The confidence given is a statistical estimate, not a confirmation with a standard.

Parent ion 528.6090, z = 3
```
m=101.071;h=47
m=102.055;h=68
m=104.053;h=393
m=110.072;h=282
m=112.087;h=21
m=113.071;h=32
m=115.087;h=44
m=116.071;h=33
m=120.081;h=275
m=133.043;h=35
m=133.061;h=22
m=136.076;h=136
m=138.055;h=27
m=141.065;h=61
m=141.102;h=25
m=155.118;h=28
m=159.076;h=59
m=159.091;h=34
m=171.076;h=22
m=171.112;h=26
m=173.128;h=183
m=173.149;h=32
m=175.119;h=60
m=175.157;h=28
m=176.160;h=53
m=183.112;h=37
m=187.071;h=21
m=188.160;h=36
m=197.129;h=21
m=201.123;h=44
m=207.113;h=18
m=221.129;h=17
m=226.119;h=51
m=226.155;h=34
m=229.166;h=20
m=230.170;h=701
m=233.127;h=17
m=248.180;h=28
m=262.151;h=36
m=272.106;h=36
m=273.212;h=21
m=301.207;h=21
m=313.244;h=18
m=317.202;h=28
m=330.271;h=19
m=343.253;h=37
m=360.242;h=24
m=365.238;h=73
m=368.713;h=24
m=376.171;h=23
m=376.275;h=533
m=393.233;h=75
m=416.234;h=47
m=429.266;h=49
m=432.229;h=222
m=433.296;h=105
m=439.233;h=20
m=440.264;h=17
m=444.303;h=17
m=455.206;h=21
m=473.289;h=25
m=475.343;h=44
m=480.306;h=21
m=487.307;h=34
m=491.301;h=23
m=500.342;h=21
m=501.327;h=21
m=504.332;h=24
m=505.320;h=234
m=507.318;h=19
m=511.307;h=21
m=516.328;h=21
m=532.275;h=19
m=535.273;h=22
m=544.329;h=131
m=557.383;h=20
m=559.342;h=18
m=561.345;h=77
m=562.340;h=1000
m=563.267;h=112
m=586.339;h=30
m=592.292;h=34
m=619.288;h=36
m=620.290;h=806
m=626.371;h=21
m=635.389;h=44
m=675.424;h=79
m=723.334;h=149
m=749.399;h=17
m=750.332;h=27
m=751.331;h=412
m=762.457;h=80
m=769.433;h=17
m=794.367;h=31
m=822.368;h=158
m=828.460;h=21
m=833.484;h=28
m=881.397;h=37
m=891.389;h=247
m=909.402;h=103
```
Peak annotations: y1 (376.275); y2 (505.320); y3 (562.340); y4 (675.424); y5 (762.457); y6 (833.484); b1 (317.202); b2 (432.229); b3 (563.267); b4 (620.290); b5 (751.331); b6 (822.368); b7 (909.402); y2-H2O (487.307); y3-H2O (544.329); b7-H2O (891.389); a3 (535.273); a4 (592.292); a5 (723.334); internal AS-H2O (141.065); internal AS (159.076); internal LG (171.112); internal SL-CO (173.128); internal SL-H2O (183.112); internal GE (187.071); internal SL (201.123); E immonium (102.055); M immonium (104.053); whole tag (230.170)
Leading candidate: (+229.16)-SDMGMASLGEK(+229.16) (confidence 99%)
Modifications: a TMT 6/10/11-plex tag on the N-terminus and a TMT 6/10/11-plex tag on K11
Mass error: -3.1 ppm
Share of listed intensity explained: 68%
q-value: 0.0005
Observed mass: 1582.805 Da

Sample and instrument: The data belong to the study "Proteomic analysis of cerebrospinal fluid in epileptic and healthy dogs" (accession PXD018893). The sample material stems from Canis lupus familiaris. Cerebrospinal fluid proteomes of healthy dogs, dogs with idiopathic epilepsy with or without antiepileptic medication, and dogs with seizures due to structural brain abnormalities were compared. Individual samples were TMT-labelled and multiplexed with a pooled internal standard. CSF proteins (35 µg) reduced, alkylated, acetone-precipitated, trypsin-digested, TMT sixplex labelled with pooled internal standard; nanoLC on 50 cm PepMap C18, 120 min gradient, Q Exactive Plus positive mode DDA Top8 with HCD. Experimental condition: material: cerebrospinal fluid. Proteolytic enzyme: trypsin. Spectra were acquired on Q Exactive Plus.